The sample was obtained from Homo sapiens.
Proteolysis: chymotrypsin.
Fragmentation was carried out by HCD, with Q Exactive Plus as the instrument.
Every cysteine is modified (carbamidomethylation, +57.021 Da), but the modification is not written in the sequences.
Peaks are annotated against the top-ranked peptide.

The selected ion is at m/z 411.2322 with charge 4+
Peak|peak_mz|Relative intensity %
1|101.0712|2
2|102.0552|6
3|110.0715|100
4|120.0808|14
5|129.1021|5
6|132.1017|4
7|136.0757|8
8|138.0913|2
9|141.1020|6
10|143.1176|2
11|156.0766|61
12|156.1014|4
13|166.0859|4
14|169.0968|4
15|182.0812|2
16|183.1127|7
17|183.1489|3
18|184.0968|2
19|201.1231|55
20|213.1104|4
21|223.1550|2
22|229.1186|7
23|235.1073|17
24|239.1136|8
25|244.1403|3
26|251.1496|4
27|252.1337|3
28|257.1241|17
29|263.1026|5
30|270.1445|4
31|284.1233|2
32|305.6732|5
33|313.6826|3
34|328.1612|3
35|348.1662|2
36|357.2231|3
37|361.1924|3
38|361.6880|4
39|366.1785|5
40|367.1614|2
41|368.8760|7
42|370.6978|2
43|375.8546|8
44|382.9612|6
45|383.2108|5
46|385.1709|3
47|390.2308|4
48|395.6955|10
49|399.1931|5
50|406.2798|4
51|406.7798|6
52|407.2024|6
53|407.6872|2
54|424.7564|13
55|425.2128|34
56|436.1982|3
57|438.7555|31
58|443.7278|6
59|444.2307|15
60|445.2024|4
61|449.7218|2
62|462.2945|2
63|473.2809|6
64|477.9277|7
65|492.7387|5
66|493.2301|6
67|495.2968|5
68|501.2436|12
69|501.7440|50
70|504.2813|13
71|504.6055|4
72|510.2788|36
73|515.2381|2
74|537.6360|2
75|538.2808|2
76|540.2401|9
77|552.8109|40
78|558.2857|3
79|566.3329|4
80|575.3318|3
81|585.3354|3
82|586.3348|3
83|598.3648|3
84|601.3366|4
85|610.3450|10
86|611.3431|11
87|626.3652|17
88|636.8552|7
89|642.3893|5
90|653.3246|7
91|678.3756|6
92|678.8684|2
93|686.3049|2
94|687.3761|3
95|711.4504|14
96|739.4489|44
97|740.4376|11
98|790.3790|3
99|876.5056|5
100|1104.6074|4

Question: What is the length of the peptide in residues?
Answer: It has 15 residues.

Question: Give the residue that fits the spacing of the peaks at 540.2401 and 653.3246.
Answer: They sit 113.0845 apart, and that matches leucine or isoleucine (L/I) (residue mass 113.0841).

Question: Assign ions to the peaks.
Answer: {"H immonium": 110.07, "y1": 156.08, "a2": 183.15, "y4^2": 213.11, "y2-H2O": 239.11, "int PAT-H2O": 252.13, "y2": 257.12, "int PAT": 270.14, "int DPA": 284.12, "y3": 328.16, "int TRV": 357.22, "int HID": 366.18, "y14^4": 382.96, "y14^4 M+1": 383.21, "int DPAT": 385.17, "y7^2": 395.70, "y4-H2O": 407.20, "y4": 425.21, "y13^3": 477.93, "b9^2": 495.30, "y14^3": 510.28, "y10^2": 538.28, "y5": 540.24, "int PTRVTA": 626.37, "y6": 653.32, "a7": 711.45, "b7": 739.45, "y7": 790.38}

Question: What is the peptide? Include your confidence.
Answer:
#1 LPTRVTAIHIDPATH 99%